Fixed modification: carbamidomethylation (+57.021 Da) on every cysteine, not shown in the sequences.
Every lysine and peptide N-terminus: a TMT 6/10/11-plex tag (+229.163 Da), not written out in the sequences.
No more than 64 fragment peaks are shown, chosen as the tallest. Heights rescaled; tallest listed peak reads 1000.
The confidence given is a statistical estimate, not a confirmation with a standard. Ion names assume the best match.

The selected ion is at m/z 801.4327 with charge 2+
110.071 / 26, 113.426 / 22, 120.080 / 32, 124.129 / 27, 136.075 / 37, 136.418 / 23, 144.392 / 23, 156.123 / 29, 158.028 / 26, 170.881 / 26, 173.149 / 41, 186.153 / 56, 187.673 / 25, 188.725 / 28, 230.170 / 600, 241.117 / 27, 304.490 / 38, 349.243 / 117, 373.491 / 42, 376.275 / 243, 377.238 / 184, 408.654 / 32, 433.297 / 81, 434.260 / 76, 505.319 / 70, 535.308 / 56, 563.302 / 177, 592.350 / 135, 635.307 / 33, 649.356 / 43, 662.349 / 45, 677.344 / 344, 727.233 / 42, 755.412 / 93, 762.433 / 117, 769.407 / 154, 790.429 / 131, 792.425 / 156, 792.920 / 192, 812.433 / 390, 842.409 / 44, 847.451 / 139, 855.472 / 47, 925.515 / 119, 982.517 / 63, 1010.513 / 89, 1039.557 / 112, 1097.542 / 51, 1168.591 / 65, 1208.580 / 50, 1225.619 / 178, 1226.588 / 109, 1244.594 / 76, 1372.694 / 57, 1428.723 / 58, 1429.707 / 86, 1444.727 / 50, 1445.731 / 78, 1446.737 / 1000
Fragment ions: 120.080: imm. F; 136.075: imm. Y; 230.170: tag ion; 349.243: a1; 376.275: y1; 377.238: b1; 434.260: b2; 505.319: y2; 535.308: a3; 563.302: b3; 592.350: y3; 649.356: a4; 677.344: b4; 755.412: y4; 762.433: a5; 790.429: b5; 792.425: precursor-H2O++; 792.920: precursor-NH3++; 812.433: y5; 847.451: b6; 925.515: y6; 982.517: a7; 1010.513: b7; 1039.557: y7; 1097.542: b8; 1208.580: b9-H2O; 1225.619: y9; 1226.588: b9
Proposed peptide: FGENIGYSEK
Conf.: very high
Modified residues: only the fixed ones
Chemical formula: C67[13C]8H114N14[15N]2O22
Precursor error: +0.4 ppm
Taxon: Felis catus
Neutral mass: 1600.851 Da
Order taken from the database: none

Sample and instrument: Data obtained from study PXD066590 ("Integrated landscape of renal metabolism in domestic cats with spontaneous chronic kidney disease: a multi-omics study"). The sample material stems from Felis catus. Conditions of this sample: material: kidney cortex. The peptides result from digestion with trypsin. Source instrument: Orbitrap Fusion Lumos.